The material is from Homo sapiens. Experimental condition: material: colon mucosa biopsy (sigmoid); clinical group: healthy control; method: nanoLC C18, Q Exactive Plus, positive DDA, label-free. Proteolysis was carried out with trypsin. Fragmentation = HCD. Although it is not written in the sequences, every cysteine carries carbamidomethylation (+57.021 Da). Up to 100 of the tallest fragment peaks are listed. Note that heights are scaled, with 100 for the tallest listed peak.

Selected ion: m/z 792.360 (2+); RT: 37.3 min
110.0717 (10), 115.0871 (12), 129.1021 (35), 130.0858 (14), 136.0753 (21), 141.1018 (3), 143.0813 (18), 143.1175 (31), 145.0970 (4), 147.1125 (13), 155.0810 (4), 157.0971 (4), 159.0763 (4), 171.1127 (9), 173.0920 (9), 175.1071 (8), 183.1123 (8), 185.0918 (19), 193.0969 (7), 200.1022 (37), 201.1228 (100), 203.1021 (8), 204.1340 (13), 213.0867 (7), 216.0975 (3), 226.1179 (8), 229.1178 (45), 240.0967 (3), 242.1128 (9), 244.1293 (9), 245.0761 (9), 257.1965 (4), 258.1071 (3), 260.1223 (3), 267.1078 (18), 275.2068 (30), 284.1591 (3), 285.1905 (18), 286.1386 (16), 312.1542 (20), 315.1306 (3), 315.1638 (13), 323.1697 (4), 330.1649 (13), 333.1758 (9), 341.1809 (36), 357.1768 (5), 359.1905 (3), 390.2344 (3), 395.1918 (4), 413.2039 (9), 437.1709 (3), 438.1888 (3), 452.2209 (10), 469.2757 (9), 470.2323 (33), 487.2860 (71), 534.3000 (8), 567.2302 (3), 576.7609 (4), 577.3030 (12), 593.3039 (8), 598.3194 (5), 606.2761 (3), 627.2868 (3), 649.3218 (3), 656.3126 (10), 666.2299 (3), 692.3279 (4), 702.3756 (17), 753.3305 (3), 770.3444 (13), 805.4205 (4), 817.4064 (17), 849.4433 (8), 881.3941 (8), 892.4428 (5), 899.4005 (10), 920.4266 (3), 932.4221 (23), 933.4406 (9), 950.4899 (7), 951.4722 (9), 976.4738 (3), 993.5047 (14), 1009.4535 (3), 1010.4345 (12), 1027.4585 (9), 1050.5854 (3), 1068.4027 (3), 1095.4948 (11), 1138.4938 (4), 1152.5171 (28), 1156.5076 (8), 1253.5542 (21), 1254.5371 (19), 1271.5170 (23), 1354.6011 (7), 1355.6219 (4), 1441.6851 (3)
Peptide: DLTTGYDDSQPDKK selected as M+1
Confidence: 0.90
Elemental formula: C66H103N17O28
Cleavages seen: 11 of 13
Protein: Phosphopentomutase (PGM2, Q96G03)
Species: Homo sapiens
Assigned peaks:
a2+: 201.1228
y4+: 487.2860
b2+: 229.1178
int(PDK): 341.1809
y1-H2O+: 129.1021
y2+: 275.2068
y10+: 1152.5171
y8+: 932.4221
y11+: 1253.5542
imm. Y: 136.0753
b3-H2O+: 312.1542
int(PD-CO): 185.0918
y7+: 817.4064
y6+: 702.3756
y1-NH3+: 130.0858
y1+: 147.1125
b3+: 330.1649
y9+: 1095.4948
y4-H2O+: 469.2757
int(TTG-H2O): 242.1128
int(DK): 244.1293
b4-H2O+: 413.2039
int(TT-CO): 175.1071
int(TT): 203.1021
int(QP): 226.1179
int(PD): 213.0867
y12+: 1354.6011
y5-NH3+: 598.3194
int(TG): 159.0763
y10++: 576.7609
y2-H2O+: 257.1965
y11++: 627.2868
y3+: 390.2344
int(TTG): 260.1223
int(SQ): 216.0975